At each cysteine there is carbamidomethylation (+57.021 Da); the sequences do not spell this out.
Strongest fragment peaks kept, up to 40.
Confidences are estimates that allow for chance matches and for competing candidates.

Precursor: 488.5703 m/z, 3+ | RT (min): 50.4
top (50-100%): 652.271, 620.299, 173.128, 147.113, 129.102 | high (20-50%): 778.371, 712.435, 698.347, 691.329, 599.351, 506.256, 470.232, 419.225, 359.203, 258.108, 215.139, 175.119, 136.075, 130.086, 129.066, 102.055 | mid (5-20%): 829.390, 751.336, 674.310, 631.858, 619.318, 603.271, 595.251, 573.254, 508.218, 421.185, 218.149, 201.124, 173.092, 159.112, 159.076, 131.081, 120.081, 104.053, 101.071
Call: AGEISDLSANSGGSAK (confidence 99%)
Mods: none | Theoretical neutral mass: 1462.6900 Da | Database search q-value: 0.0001 | Protein: Sodium/potassium-transporting ATPase subunit gamma (Fxyd2, Q04646) | Taxon: Mus musculus
Assignments: 101.071 is a2; 102.055 is immonium E; 129.066 is b2; 129.102 is y1-H2O; 130.086 is y1-NH3; 131.081 is internal SA-CO; 147.113 is y1; 159.076 is internal SA; 173.092 is y4-NH3²⁺; 201.124 is y2-NH3; 218.149 is y2; 258.108 is b3; 419.225 is y5; 506.256 is y6; 573.254 is b6; 603.271 is y7-NH3; 620.299 is y7; 674.310 is y8-NH3; 691.329 is y8; 778.371 is y9

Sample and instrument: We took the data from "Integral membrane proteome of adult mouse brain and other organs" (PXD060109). The sample derives from Mus musculus. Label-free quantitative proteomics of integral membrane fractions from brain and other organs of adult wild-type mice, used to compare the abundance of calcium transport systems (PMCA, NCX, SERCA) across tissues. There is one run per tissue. Conditions of this sample: genotype: wild type; material: kidney; extract: integral membrane fraction (carbonate-extracted); time: adult. Digestion was done with trypsin.